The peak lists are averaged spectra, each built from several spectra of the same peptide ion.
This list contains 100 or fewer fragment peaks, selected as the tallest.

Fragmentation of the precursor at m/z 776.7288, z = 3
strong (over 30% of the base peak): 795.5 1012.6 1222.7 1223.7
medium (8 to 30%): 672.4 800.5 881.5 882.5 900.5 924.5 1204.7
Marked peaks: 672.4: y6, 800.5: y7, 881.5: y8-H2O, 882.5: y8-NH3, 1012.6: y9, 1204.7: y11-H2O, 1222.7: y11, 1223.7: y11 M+1
Best hit: TFDTAGLEVATPILVQTDDGHK, probability 0.60

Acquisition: Taxon: Zea mays. Precursor fragmentation: HCD. Fragment m/z values are accurate only to about 0.5.